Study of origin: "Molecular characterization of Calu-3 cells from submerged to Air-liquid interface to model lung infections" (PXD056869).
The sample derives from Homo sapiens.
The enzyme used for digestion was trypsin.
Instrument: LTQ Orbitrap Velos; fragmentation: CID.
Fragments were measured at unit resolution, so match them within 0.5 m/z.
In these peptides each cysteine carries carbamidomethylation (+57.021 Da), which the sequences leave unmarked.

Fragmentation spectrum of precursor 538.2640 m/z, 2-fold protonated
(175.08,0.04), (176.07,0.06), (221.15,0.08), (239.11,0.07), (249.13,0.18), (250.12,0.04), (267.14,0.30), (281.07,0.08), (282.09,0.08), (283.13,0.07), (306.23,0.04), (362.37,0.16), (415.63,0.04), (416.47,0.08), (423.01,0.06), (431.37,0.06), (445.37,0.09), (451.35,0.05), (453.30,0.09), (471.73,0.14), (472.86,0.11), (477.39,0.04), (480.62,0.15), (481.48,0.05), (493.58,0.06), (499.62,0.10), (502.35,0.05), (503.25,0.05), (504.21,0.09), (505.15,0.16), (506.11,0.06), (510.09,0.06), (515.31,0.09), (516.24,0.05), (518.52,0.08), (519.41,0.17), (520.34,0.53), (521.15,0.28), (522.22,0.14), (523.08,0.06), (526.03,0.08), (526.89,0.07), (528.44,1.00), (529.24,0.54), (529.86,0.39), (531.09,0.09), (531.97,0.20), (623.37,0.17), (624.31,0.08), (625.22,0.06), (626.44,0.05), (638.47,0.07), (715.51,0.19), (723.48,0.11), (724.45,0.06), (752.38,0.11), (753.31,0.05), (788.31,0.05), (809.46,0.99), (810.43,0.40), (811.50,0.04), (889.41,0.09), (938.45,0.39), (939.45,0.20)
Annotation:
| m/z | ion |
|---|---|
| 809.46 | y(7)+ |
| 810.43 | y(7)+ isotope |
| 938.45 | y(8)+ |
| 267.14 | b(2)+ |
| 939.45 | y(8)+ isotope |
| 249.13 | b(2)-H2O+ |
| 623.37 | y(5)+ |
| 752.38 | y(6)+ |
| 453.30 | b(4)+ |
| 624.31 | y(5)+ isotope |
| 239.11 | a(2)+ |
| 625.22 | b(6)+ |
| 451.35 | y(3)+ |
| 753.31 | y(6)+ isotope |
| 788.31 | b(7)+ |
| 306.23 | b(3)-H2O+ |
| 175.08 | y(1)+ |
Ranked matches:
  HEGETAYIR | 99%
Formula: C46H70N14O16 | Calculated mass: 1074.5094 Da | Error: +3.7 ppm | Explained intensity: 34% | Bond coverage: 7 of 8 | Precursor neutral mass: 1074.513 Da